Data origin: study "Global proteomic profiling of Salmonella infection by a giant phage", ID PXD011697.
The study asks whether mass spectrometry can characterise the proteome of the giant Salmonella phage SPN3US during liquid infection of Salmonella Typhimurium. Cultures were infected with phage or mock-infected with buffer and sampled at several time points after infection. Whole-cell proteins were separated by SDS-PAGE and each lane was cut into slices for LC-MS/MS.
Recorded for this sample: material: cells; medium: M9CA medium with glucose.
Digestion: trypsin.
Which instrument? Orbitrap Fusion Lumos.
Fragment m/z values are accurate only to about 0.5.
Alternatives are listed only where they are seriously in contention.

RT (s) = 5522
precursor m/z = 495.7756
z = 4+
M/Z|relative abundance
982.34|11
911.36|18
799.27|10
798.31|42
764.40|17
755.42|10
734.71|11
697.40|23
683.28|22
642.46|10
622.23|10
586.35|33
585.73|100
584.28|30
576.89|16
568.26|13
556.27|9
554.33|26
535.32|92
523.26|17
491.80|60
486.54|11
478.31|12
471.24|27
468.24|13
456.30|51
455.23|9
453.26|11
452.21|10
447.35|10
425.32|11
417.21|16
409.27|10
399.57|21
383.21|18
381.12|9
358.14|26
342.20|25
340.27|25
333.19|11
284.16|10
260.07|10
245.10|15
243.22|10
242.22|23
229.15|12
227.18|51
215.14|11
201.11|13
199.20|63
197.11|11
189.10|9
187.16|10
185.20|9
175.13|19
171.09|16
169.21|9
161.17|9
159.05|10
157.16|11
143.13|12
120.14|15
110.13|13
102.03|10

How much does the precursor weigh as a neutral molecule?
Mass (neutral) 1979.073 Da, computed as (m/z − 1.00728) × 4.

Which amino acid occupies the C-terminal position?
Arginine, symbol R.

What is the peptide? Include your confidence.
{"ILLLDEITSALDEHNKR": 0.99}

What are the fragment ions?
- 585.73: y10 2+
- 535.32: y9 2+ or b10 2+
- 199.20: a2
- 491.80: y8 2+
- 227.18: b2
- 456.30: b8 2+
- 798.31: y6
- 554.33: y4
- 340.27: b3
- 342.20: y5 2+
- 697.40: b6
- 683.28: y5
- 175.13: y1
- 911.36: y7
- 764.40: y13 2+
- 417.21: y3
- 568.26: b5
- 110.13: immonium H
- 425.32: a4
- 453.26: b4
- 799.27: y6 isotope
- 642.46: y11 2+

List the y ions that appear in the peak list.
y1, y3, y4, y5, y6, y7, y8, y10, y11 and y13.

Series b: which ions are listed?
b2, b3, b4, b5, b6 and b8.

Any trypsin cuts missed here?
1 found, after K16.

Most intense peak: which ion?
The peak at m/z 585.73 is assigned to y10 2+, which represents the last 10 residues (TSALDEHNKR), charge 2+.